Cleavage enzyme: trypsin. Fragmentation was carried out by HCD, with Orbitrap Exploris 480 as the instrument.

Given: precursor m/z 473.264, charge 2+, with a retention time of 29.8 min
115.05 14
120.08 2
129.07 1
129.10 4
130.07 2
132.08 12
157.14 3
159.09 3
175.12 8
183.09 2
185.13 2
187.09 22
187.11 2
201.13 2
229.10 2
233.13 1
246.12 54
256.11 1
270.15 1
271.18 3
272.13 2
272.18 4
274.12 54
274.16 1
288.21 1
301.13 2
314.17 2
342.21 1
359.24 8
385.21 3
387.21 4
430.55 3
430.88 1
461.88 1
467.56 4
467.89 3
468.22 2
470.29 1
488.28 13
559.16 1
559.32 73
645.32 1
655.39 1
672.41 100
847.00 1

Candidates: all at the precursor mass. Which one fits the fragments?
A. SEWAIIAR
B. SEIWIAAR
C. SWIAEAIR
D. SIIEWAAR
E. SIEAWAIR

Pick C, SWIAEAIR.

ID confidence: 99%
Peak labels:
| m/z | ion |
|---|---|
| 157.14 | internal-IA-CO |
| 159.09 | imm W |
| 175.12 | y1 |
| 185.13 | internal-IA |
| 246.12 | a2 |
| 256.11 | b2-H2O |
| 271.18 | y2-NH3 |
| 272.13 | internal-AEA |
| 274.12 | b2 |
| 288.21 | y2 |
| 314.17 | internal-IAE |
| 342.21 | y3-NH3 |
| 359.24 | y3 |
| 385.21 | internal-IAEA |
| 387.21 | b3 |
| 488.28 | y4 |
| 559.32 | y5 |
| 672.41 | y6 |